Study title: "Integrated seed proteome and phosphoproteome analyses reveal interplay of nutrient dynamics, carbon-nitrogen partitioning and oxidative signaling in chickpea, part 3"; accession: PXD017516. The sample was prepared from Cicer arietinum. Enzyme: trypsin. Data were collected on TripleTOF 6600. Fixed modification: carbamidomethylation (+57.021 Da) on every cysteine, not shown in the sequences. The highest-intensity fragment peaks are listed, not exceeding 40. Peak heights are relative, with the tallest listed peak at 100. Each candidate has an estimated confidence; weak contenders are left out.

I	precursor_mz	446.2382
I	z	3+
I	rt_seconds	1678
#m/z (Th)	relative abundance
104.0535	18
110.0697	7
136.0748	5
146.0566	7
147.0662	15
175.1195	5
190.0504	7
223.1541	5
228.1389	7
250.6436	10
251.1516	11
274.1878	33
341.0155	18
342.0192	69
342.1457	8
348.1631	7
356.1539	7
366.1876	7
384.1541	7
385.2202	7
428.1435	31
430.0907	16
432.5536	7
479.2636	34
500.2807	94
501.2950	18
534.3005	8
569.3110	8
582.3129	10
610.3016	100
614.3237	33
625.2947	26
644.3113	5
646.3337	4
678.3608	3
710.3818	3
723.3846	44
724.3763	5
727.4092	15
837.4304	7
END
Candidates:
1. HLDLMLNPEVR (99%)
Formula: C58H97N17O17S | Calculated monoisotopic mass: 1335.6969 Da | Precursor mass error: -3.1 ppm | Bond coverage: 7 of 10 | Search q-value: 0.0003 | From protein: Lysine--tRNA ligase (LOC101489914, A0A1S2XSS7) | Location: 252-262 | Organism: Cicer arietinum | Precursor neutral mass: 1335.693 Da | Residues the ladder does not order: H1-L2, D3-L4, P8-E9
What each peak is: imm(M) (104.0535) | imm(H) (110.0697) | y1 (175.1195) | a2 (223.1541) | y4^2 (250.6436) | b2 (251.1516) | y2 (274.1878) | b3-H2O (348.1631) | y3-H2O (385.2202) | b4 (479.2636) | y4 (500.2807) | b5 (610.3016) | y5 (614.3237) | y6-NH3 (710.3818) | b6 (723.3846) | y6 (727.4092) | b7 (837.4304)